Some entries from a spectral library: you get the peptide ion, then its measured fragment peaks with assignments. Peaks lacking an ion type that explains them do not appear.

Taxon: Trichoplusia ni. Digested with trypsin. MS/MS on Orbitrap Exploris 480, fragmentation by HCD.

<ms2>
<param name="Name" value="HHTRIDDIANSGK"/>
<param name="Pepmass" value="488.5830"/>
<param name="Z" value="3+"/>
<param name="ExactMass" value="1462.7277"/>
<mass_to_charge>1059.5332 1031.5343 988.4969 875.4146 704.3561 663.8417 659.3191 655.3360 654.8328 650.3144 621.8008 595.3129 589.3301 587.2923 578.2869 530.2703 521.2648 494.7517 486.2660 482.5788 476.2453 442.8961 438.2087 429.2032 405.2082 388.1823 380.6966 372.1857 291.1660 275.1247 273.1554 247.1303 204.1340 202.0816 186.1234 147.1128 138.0659 130.0862 129.1022</mass_to_charge>
<ab>184 82 105 173 128 975 76 236 191 96 87 589 249 476 117 421 84 364 81 267 231 376 1000 91 205 69 180 67 406 412 66 128 489 96 142 633 95 572 858</ab>
<label>"b9" "a9" "b8" "b7" "y7" "y12^2+" "b12^2+" "y12-H2O^2+ isotope" "y12-H2O^2+" "b12-H2O^2+" "b11-H2O^2+" "y11^2+" "y6" "b10^2+" "b10-H2O^2+" "b9^2+" "b9-H2O^2+" "b8^2+" "int TRID" "precursor-H2O^3+" "y5" "y12^3+" "b7^2+" "b7-H2O^2+" "y4" "y4-NH3" "b6^2+" "b6-NH3^2+" "y3" "b2" "y3-H2O" "a2" "y2" "int NS" "y2-H2O" "y1" "b2^2+" "y1-NH3" "y1-H2O"</label>
</ms2>
How sure: confident

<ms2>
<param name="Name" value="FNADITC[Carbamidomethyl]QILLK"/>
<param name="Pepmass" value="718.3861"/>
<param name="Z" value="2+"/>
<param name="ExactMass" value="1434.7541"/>
<mass_to_charge>1288.6893 1174.6488 1103.6129 988.5862 875.5015 774.4550 614.4230 515.2651 503.2281 486.3647 448.1824 431.1553 402.1794 390.1436 373.2807 355.2336 333.1556 316.1292 301.1140 289.0963 262.1183 262.0856 260.1965 245.0917 242.1496 234.1234 186.0870 158.0924 147.1127 130.0862 129.1022 120.0808</mass_to_charge>
<ab>33 196 171 146 389 148 55 43 134 72 127 141 73 124 132 32 104 46 77 65 557 30 111 156 31 112 122 52 161 91 83 1000</ab>
<label>"y11" "y10" "y9" "y8" "y7" "y6" "y5" "int C[Carbamidomethyl]QIL" "int ITC[Carbamidomethyl]Q" "y4" "b4" "b4-NH3" "int C[Carbamidomethyl]QI" "int TC[Carbamidomethyl]Q" "y3" "int QIL" "b3" "b3-NH3" "int NAD" "int C[Carbamidomethyl]Q" "b2" "int TC[Carbamidomethyl]" "y2" "b2-NH3" "int QI" "a2" "int NA" "int NA-CO" "y1" "y1-NH3" "y1-H2O" "imm F"</label>
</ms2>
How sure: confident